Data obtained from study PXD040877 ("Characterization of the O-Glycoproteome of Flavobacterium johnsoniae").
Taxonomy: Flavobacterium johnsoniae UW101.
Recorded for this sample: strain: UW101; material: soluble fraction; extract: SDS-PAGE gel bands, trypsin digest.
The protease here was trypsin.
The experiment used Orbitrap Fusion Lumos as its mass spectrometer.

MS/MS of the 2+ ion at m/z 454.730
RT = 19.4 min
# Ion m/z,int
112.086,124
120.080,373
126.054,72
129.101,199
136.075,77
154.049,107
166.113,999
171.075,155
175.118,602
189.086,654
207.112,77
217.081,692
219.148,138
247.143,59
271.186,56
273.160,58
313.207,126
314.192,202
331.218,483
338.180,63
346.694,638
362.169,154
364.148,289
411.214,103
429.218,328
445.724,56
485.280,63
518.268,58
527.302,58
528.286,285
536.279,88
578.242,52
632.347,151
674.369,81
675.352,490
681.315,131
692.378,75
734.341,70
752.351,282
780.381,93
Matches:
#1 SEFVDRR - high, 99%
PTMs: none; Molecular formula: C38H61N13O13; Calculated mass: 907.4512 Da; Intensity explained: 71%; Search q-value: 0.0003; Species: Flavobacterium johnsoniae; Observed mass: 907.445 Da; Residues the ladder does not order: V4-D5
Peaks accounted for:
mz,ion
175.118,y1
331.218,y2
273.160,y4^2+
692.378,y5
346.694,y5^2+
411.214,y6^2+
217.081,b2
364.148,b3
578.242,b5
734.341,b6
313.207,y2-H2O
314.192,y2-NH3
429.218,y3-NH3
527.302,y4-H2O
528.286,y4-NH3
674.369,y5-H2O
675.352,y5-NH3
338.180,y5-NH3^2+
189.086,a2
445.724,prec-H2O^2+
219.148,int(FV-CO)
247.143,int(FV)
362.169,int(FVD)
518.268,int(FVDR)
112.086,immonium R-NH3
120.080,immonium F